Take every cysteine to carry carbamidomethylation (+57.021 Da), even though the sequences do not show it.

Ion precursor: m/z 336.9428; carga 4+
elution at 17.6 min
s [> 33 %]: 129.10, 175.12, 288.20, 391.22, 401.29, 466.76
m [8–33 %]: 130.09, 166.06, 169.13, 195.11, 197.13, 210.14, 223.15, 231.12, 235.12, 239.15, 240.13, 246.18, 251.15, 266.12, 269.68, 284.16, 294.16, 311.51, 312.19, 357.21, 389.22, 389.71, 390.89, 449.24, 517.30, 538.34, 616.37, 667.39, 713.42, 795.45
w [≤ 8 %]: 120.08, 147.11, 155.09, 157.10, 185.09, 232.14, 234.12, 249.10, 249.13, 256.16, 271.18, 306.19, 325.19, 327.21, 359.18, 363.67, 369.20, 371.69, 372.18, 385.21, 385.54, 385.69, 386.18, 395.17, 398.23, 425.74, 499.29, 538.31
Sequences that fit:
1. [Carbamyl]-IQKHQEHILR | 99%
PTMs: carbamylation on the N-terminus
Monoisotopic mass: 1343.7422 Da
Mass error: -0.1 ppm
Matched intensity: 53%
Protein: Transcription intermediary factor 1-beta (TRIM28, Q13263)
Location: 338-347
Organism: Homo sapiens
Stretches of unproven order: Q2-K3
Peak annotations: 175.12 is y1+ | 288.20 is y2+ | 401.29 is y3+ | 538.34 is y4+ | 269.68 is y4++ | 667.39 is y5+ | 795.45 is y6+ | 398.23 is y6++ | 466.76 is y7++ | 311.51 is y7+++ | 157.10 is b1+ | 390.89 is b9+++ | 271.18 is y2-NH3+ | 325.19 is y5-H2O++ | 389.22 is y6-H2O++ | 389.71 is y6-NH3++ | 129.10 is a1+ | 223.15 is internal HI-CO | 251.15 is internal HI | 266.12 is internal HQ | 395.17 is internal HQE

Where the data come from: The specimen is from Homo sapiens. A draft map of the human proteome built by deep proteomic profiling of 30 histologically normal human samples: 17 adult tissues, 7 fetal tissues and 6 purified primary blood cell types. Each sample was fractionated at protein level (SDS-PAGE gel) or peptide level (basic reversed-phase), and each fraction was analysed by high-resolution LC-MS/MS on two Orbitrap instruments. Conditions of this sample: clinical group: histologically normal; time: adult; material: natural killer cells; extract: basic reversed-phase peptide fractionation; method: basic reversed-phase fractionation, LTQ Orbitrap Elite; fraction: 25. Enzyme: trypsin. Fragmentation by HCD.